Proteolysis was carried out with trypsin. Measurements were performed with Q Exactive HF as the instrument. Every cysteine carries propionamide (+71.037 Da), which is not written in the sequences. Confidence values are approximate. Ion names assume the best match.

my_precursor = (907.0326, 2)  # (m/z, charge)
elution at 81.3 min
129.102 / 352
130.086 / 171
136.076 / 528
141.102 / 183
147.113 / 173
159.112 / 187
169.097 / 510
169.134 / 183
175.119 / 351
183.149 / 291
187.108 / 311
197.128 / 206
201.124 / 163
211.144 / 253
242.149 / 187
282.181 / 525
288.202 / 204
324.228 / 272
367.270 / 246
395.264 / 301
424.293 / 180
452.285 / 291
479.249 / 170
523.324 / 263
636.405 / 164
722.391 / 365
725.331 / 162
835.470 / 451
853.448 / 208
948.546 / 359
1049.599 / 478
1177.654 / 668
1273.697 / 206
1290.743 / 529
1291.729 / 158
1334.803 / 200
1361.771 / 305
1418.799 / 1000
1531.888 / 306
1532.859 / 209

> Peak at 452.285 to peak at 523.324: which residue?
Spacing 71.039 -> alanine (A), residue mass 71.037.

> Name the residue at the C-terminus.
Y, tyrosine.

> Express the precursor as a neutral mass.
The m/z less the proton mass (1.00728), all multiplied by 2, is 1812.051 Da.

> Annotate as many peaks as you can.
mz,ion
479.249,y4
722.391,y6 +SR
835.470,y7 +L
948.546,y8 +L
1049.599,y9 +T
1177.654,y10 +Q
1290.743,y11 +L
1361.771,y12 +A
1418.799,y13 +G
1531.888,y14 +L
169.097,b2 +AP
282.181,b3 +L
395.264,b4 +L
452.285,b5 +G
523.324,b6 +A
636.405,b7 +L
1334.803,b13
1273.697,y11-NH3
141.102,a2
367.270,a4
424.293,a5
169.134,internal PV-CO
183.149,internal PL-CO
197.128,internal PV
201.124,internal LS
211.144,internal PL
242.149,internal LQ
324.228,internal PLL
136.076,immonium Y

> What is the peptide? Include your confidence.
APLLGALQTLLSRPVTY, probability 99%

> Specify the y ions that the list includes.
y4, y6, y7, y8, y9, y10, y11, y12, y13 and y14.

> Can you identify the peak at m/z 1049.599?
The m/z 1049.599 peak is y9, meaning the last 9 residues (TLLSRPVTY), charge 1+.

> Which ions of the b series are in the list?
b2, b3, b4, b5, b6, b7 and b13.